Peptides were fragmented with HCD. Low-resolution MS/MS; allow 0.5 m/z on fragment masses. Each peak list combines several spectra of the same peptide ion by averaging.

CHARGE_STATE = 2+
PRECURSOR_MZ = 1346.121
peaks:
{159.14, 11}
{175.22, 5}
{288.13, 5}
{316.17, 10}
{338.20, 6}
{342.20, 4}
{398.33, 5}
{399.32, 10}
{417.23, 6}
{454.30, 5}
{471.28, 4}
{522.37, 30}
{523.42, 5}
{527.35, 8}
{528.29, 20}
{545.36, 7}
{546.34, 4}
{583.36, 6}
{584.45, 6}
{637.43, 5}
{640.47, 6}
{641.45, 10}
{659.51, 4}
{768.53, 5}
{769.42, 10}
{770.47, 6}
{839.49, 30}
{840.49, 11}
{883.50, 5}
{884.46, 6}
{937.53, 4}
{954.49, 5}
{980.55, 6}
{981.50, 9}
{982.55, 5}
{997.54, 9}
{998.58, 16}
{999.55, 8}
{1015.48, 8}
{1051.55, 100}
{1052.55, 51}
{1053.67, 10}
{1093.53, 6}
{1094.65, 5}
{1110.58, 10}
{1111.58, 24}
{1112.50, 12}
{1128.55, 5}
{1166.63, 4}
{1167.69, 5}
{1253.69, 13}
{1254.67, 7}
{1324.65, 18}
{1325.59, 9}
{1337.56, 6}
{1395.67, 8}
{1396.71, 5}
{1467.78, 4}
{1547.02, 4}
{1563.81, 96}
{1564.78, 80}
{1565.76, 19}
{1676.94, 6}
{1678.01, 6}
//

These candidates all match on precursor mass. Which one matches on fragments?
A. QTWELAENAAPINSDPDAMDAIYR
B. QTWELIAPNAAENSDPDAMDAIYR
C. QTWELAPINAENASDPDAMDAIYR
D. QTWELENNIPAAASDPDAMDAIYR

Which one? D, QTWELENNIPAAASDPDAMDAIYR. The b and y ions that match come to 13 for A, 13 for B, 14 for C and 17 for D.

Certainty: 0.99
Peak labels:
- imm W, 159.14
- y1, 175.22
- y2, 338.20
- b3-H2O, 398.33
- b3-NH3, 399.32
- y4, 522.37
- y4 isotope, 523.42
- b4-H2O, 527.35
- b4-NH3, 528.29
- b4, 545.36
- y5, 637.43
- b5-H2O, 640.47
- b5-NH3, 641.45
- y6, 768.53
- b6-H2O, 769.42
- y7, 839.49
- y7 isotope, 840.49
- b7-H2O, 883.50
- b7-NH3, 884.46
- y8-NH3, 937.53
- y8, 954.49
- b8-H2O, 997.54
- b8-NH3, 998.58
- b8-NH3 isotope, 999.55
- b8, 1015.48
- y9, 1051.55
- y9 isotope, 1052.55
- b9-H2O, 1110.58
- b9-NH3, 1111.58
- b9-NH3 isotope, 1112.50
- b9, 1128.55
- y10, 1166.63
- y11, 1253.69
- y11 isotope, 1254.67
- y12, 1324.65
- y12 isotope, 1325.59
- y13, 1395.67
- y13 isotope, 1396.71
- y15, 1563.81
- y15 isotope, 1564.78
- y16, 1676.94
- y16 isotope, 1678.01